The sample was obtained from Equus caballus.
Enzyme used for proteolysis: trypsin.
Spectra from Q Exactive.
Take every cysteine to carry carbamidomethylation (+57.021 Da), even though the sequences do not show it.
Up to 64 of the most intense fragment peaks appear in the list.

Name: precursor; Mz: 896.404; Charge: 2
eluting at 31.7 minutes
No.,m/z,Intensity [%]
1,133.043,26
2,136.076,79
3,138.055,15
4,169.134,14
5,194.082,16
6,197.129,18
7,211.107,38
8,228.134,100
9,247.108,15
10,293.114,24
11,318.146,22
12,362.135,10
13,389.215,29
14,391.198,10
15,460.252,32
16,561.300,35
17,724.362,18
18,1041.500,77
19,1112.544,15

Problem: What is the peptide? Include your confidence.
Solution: VQYECAPGYYTAGGQK (confidence 99%)

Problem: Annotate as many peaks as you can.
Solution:
133.043	imm(C(cam))
136.076	imm(Y)
211.107	b2-17
228.134	b2
293.114	YE internal
318.146	PGY internal
389.215	y4
391.198	b3
460.252	y5
561.300	y6
724.362	y7
1041.500	y10
1112.544	y11

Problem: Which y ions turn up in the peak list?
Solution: y4, y5, y6, y7, y10 and y11.

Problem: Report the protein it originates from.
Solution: Coagulation factor XIII B chain (F13B, A0A9L0S2P1), residues 230 to 245.